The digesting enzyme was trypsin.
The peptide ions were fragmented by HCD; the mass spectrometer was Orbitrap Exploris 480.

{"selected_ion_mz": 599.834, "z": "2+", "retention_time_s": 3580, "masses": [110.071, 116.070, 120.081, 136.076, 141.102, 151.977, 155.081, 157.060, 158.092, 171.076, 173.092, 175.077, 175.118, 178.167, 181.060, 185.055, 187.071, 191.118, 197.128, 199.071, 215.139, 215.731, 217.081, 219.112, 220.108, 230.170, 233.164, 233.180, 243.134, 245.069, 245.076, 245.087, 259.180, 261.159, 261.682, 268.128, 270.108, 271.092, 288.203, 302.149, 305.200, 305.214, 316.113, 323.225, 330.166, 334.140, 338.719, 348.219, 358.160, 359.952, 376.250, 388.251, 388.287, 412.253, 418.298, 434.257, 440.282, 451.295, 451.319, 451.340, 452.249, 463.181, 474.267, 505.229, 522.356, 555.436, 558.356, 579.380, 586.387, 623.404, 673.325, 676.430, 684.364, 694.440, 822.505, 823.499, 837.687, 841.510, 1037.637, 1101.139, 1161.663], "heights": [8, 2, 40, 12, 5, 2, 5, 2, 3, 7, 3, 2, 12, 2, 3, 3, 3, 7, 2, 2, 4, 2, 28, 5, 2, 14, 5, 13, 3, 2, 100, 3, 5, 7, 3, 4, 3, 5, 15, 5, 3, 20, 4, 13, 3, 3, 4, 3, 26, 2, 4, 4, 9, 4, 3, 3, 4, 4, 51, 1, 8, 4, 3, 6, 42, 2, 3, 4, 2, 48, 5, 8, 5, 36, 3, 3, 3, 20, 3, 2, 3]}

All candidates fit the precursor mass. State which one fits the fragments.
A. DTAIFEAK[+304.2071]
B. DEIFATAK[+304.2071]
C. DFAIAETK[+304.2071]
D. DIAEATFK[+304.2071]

B, peptide DEIFATAK[+304.2071]. The number of matched b and y ions is 3 for A, 8 for B, 2 for C and 1 for D.

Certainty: very high, 99%
Annotation: b2 (245.08) | y1 (451.32) | y3 (623.40) | y2 (522.36) | Imm-F (120.08) | y4 (694.44) | a2 (217.08) | b3 (358.16) | whole tag (305.21) | y5 (841.51) | y4-H2O (676.43) | int IF (261.16) | int FA-CO (191.12) | b4 (505.23) | int IF-CO (233.16) | int AT-H2O (155.08) | int FA (219.11) | y4-H2O++ (338.72) | int EI-CO (215.14) | y5-H2O++ (412.25) | y5-H2O (823.50) | int AT (173.09) | a3 (330.17) | int EI (243.13)